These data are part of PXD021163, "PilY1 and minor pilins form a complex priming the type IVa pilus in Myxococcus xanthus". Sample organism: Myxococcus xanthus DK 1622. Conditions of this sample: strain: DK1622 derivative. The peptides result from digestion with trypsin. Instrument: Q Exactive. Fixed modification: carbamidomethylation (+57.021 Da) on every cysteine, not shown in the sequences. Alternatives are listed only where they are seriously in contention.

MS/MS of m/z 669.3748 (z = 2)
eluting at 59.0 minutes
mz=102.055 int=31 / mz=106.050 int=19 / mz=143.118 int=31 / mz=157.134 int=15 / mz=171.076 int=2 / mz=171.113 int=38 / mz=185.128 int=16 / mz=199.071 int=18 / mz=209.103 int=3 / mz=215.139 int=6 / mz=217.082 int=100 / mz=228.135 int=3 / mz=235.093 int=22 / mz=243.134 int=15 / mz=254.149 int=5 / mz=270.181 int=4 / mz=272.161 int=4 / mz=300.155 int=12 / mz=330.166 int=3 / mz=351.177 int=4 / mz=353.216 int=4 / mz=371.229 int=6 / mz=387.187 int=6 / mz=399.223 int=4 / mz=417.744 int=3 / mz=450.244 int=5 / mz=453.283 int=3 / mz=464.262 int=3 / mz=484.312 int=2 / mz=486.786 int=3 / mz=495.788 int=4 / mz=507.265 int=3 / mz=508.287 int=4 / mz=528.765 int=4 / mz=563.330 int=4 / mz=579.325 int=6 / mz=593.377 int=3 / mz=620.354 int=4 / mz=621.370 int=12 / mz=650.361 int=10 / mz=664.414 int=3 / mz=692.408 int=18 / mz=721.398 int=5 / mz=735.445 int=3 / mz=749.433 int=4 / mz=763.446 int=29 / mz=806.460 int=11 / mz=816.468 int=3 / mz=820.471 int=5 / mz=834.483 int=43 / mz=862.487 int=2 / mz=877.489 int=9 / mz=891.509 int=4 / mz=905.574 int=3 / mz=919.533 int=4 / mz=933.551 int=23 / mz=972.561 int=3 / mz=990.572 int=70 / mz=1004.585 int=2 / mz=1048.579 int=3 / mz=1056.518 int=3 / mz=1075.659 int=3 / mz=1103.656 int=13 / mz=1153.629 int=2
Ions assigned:
y1+	106.050
y2+	235.093
y12+	1153.629
b2+	185.128
b3+	272.161
b4+	371.229
b5+	484.312
b6+	621.370
b7+	692.408
b8+	763.446
b9+	834.483
b9++	417.744
b10+	933.551
b11+	990.572
b11++	495.788
b12+	1103.656
y2-H2O+	217.082
y3-H2O+	330.166
y4-H2O+	387.187
y11-H2O+	1048.579
b3-H2O+	254.149
b4-H2O+	353.216
b9-H2O+	816.468
b11-H2O+	972.561
b11-H2O++	486.786
a2+	157.134
a6+	593.377
a7+	664.414
a8+	735.445
a12+	1075.659
int(AV-CO)	143.118
int(AV)	171.113
int(HA)	209.103
int(LE-CO)	215.139
int(AVG)	228.135
int(LE)	243.134
int(VGL)	270.181
int(GLE)	300.155
int(HAAA)	351.177
int(VGLE)	399.223
imm E	102.055
Potential peptides:
- IASVIHAAAVGLES, probability 99%
Elemental formula: C59H100N16O19
Calculated mass: 1336.7351 Da
Precursor mass error: -0.0 ppm
Explained intensity: 83%
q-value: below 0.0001
From protein: Alkyl hydroperoxide reductase AhpD (ahpD, Q1DC08)
Position in protein: 161-174
Species: Myxococcus xanthus
Neutral mass: 1336.735 Da
Order not fixed by the main ion series: I1-A2